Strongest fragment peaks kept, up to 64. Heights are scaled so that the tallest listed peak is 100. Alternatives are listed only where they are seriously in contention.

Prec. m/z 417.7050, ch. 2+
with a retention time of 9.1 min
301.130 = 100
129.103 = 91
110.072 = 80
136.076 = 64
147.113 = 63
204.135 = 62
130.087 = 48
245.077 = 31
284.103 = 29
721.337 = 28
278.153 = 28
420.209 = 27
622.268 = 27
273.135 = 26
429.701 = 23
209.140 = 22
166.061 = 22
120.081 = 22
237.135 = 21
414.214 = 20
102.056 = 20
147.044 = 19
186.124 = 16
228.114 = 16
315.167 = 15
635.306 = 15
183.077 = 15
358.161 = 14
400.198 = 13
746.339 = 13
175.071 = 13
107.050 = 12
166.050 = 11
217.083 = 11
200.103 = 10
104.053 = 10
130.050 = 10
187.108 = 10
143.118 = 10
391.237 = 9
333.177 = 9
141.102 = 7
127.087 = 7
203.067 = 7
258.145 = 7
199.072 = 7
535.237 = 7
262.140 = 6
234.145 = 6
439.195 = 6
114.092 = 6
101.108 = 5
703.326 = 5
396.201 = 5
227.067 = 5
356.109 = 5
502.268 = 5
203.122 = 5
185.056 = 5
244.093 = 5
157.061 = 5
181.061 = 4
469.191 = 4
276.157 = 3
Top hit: AQDELMK [fairly confident]
PTMs: none
Calculated monoisotopic mass: 833.3953 Da
Precursor error: +0.2 ppm
Bond coverage: 4 of 6
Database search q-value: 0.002
Source protein: Structural maintenance of chromosomes protein 2 (Smc2, Q8CG48)
Location: 871-877
Taxon: Mus musculus
Order not fixed by the main ion series: A1-Q2, D3-E4
Ion assignments:
immonium K	101.108
immonium E	102.056
immonium M	104.053
y1-H2O	129.103
y1-NH3	130.087
y1	147.113
b2-NH3	183.077
b2	200.103
y2	278.153
y3	391.237
y4-H2O	502.268
y5	635.306
y6-NH3	746.339

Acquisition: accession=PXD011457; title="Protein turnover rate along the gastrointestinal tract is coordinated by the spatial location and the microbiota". The material is from Mus musculus. Proteolysis was carried out with trypsin. Fragmentation technique: HCD.